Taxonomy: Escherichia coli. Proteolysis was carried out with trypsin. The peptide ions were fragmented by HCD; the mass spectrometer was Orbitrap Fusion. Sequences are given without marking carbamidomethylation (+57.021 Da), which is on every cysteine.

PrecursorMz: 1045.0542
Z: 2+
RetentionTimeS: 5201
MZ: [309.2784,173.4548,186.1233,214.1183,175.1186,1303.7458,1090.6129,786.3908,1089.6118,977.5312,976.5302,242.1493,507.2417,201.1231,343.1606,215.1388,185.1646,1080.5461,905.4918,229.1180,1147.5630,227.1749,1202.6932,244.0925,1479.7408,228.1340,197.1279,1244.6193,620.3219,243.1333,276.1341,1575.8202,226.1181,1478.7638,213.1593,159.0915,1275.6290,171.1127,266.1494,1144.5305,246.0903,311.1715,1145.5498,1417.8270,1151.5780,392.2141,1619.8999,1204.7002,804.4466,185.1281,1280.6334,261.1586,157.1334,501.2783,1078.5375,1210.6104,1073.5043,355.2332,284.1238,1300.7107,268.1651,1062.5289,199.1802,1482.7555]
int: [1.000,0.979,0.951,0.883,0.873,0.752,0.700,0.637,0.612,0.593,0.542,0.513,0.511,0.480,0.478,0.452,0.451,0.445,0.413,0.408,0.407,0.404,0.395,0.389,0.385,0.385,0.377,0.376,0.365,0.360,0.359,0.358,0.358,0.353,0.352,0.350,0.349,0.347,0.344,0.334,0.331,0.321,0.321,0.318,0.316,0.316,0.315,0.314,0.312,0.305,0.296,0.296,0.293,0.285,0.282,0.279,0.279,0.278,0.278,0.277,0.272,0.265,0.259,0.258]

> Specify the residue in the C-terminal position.
The residue is lysine (K).

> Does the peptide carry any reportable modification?
No, nothing to report.

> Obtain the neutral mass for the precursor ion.
Multiplying (m/z − 1.00728) by 2 gives a neutral mass of 2088.094 Da.

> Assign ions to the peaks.
392.2141 is y4 | 507.2417 is y5 +D | 620.3219 is y6 +I | 804.4466 is y8 +AL | 905.4918 is y9 +T | 976.5302 is y10 +A | 1089.6118 is y11 +I | 1202.6932 is y12 +I | 1303.7458 is y13 +T | 214.1183 is b2 +NV | 343.1606 is b3 +E | 186.1233 is a2 | 244.0925 is internal EGG | 977.5312 is y10 13C | 1090.6129 is y11 13C

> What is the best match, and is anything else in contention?
NVEEGGSLTIIATALIDTGSK
Certainty: very strong, 99%

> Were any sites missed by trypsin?
No missed cleavages.